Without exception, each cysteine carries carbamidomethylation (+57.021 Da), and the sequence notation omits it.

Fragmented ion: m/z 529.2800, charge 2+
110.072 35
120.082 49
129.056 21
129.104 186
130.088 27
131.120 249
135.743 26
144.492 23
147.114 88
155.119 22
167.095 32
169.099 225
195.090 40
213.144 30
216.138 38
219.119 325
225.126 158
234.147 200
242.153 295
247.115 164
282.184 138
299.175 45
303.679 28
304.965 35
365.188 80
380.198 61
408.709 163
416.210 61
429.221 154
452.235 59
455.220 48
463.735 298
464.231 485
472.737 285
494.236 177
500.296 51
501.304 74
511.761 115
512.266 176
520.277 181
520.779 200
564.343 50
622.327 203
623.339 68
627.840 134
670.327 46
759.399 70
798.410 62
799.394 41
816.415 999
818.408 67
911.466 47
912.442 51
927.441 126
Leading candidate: IQGHKEMSK - 0.99
Molecular formula: C44H76N14O14S; Calculated mass: 1056.5386 Da; Precursor error: +6.5 ppm; Observed mass: 1056.545 Da; Residues whose order the peaks leave open: none
Fragment assignments:
mz,ion
816.415,y7
464.231,y8-NH3++
463.735,y8-H2O++
242.153,b2
472.737,y8++
622.327,y5
234.147,y2
520.779,precursor-H2O++ iso1
129.104,y1-H2O
520.277,precursor-H2O++
494.236,y4
408.709,y7++
225.126,b2-NH3
927.441,y8-NH3
147.114,y1
365.188,y3
759.399,y6
798.410,y7-H2O
380.198,y6++
299.175,b3
799.394,y7-NH3
195.090,GH internal
216.138,y2-H2O
110.072,immonium H
167.095,GH-CO internal
130.088,y1-NH3

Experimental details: The material is from Homo sapiens. The technique used to fragment the peptides was HCD.